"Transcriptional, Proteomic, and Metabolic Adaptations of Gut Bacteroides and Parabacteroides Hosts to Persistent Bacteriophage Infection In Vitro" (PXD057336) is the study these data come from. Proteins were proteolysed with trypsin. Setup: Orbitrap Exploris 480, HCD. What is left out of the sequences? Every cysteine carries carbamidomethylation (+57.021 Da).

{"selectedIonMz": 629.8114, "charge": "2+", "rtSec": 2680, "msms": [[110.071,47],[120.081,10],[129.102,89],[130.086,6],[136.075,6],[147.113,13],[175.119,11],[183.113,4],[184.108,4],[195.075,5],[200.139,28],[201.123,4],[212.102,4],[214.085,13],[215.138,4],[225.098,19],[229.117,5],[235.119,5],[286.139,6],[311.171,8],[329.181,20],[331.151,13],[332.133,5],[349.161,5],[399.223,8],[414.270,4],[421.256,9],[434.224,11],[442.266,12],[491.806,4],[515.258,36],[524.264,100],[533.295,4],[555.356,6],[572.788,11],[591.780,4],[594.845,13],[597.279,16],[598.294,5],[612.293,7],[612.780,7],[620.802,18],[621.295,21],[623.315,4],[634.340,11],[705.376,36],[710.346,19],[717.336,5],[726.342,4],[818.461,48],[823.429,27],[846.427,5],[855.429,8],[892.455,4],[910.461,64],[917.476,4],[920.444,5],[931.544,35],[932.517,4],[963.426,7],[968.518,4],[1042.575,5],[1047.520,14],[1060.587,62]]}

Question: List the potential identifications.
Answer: NPHSISSDFVR
Match probability: 99%

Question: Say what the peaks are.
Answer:
  175.119 y1
  421.256 y3
  623.315 y5
  710.346 y6
  823.429 y7
  910.461 y8
  1047.520 y9
  524.264 y9 2+
  572.788 y10 2+
  212.102 b2
  349.161 b3
  892.455 y8-H2O
  515.258 y9-H2O 2+
  195.075 b2-NH3
  331.151 b3-H2O
  332.133 b3-NH3
  184.108 a2
  620.802 parent-H2O 2+
  621.295 parent-NH3 2+
  183.113 internal SI-H2O
  201.123 internal SI
  225.098 internal HS
  235.119 internal PH
  110.071 imm. H
  120.081 imm. F
Another precursor seems to contribute: AKEIIATVSAEK, 2+, precursor 630.36. Ions: y1 147.113, b2 200.139, b3 329.181, y4 434.224, b4 442.266, y5 533.295, y6 634.340, y7 705.376, y8 818.461, y9 931.544, y10 1060.587